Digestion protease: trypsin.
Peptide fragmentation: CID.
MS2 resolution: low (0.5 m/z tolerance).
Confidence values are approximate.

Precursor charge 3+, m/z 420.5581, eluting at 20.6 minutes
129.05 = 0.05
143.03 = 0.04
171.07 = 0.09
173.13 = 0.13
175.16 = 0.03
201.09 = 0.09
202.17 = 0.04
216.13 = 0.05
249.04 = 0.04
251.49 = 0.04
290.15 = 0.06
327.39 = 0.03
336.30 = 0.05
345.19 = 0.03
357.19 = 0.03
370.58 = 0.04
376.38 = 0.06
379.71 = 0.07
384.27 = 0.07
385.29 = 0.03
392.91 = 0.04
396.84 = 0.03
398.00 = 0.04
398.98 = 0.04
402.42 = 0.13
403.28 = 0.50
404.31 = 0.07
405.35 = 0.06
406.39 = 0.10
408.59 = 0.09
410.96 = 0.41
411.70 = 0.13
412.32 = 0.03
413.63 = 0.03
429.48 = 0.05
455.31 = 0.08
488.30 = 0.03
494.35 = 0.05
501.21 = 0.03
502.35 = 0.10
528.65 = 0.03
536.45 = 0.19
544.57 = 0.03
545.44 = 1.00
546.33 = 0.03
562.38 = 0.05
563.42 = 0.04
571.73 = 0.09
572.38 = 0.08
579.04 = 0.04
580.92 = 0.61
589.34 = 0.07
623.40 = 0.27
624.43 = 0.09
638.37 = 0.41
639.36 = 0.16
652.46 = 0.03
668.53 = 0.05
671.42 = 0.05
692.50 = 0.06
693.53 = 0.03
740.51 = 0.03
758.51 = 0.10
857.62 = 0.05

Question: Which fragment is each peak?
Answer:
- b2, 171.07
- y1, 175.16
- y2, 290.15
- b6^2+, 336.30
- b7^2+, 379.71
- y3, 403.28
- y3 M+1, 404.31
- y8^2+, 488.30
- y4, 502.35
- y9-H2O^2+, 536.45
- y9^2+, 545.44
- y10^2+, 580.92
- y5, 589.34
- b6, 671.42
- b7, 758.51
- b8, 857.62

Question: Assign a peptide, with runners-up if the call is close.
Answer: VANKEESVIDR - secure, 99%

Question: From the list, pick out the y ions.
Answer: y1, y2, y3, y4, y5, y8, y9 and y10.

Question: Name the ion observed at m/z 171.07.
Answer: The identity of the m/z 171.07 peak is b2: the first 2 residues (VA), charge 1+.